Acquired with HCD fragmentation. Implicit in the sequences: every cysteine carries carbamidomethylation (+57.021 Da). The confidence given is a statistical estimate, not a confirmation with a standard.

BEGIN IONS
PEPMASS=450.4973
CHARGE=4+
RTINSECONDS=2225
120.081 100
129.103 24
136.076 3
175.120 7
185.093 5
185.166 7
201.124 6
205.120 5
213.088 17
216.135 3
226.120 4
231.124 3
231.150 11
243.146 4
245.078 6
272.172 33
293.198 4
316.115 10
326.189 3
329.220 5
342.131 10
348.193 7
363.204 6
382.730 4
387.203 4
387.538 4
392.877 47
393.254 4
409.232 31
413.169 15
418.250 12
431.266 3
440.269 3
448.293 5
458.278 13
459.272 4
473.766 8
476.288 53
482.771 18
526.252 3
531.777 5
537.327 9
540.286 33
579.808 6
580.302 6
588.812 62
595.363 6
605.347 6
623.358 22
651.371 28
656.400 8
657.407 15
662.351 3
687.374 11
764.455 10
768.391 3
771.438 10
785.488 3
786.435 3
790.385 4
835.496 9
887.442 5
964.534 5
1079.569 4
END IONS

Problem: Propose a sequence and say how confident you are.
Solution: KSLFFPDEAINKHPR, probability 0.99

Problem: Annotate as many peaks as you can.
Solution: {"175.120": "y1", "272.172": "y2", "409.232": "y3", "205.120": "y3 2+", "537.327": "y4", "651.371": "y5", "326.189": "y5 2+", "764.455": "y6", "382.730": "y6 2+", "835.496": "y7", "418.250": "y7 2+", "964.534": "y8", "482.771": "y8 2+", "1079.569": "y9", "540.286": "y9 2+", "588.812": "y10 2+", "392.877": "y10 3+", "662.351": "y11 2+", "216.135": "b2", "329.220": "b3", "476.288": "b4", "623.358": "b5", "473.766": "y8-H2O 2+", "531.777": "y9-NH3 2+", "579.808": "y10-H2O 2+", "580.302": "y10-NH3 2+", "458.278": "b4-H2O", "605.347": "b5-H2O", "448.293": "a4", "595.363": "a5", "185.093": "int PD-CO", "201.124": "int SL", "213.088": "int PD", "243.146": "int NK", "245.078": "int DE", "316.115": "int DEA", "342.131": "int PDE", "348.193": "int SLF", "413.169": "int PDEA", "526.252": "int PDEAI", "120.081": "F immonium"}

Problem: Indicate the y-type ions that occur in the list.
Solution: y1, y2, y3, y4, y5, y6, y7, y8, y9, y10 and y11.

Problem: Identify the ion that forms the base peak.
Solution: The ion F immonium accounts for m/z 120.081: the immonium ion of phenylalanine.

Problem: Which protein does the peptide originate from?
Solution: Glutamate--cysteine ligase catalytic subunit (GCLC, P48506), residues 171 to 185.

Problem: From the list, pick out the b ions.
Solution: b2, b3, b4 and b5.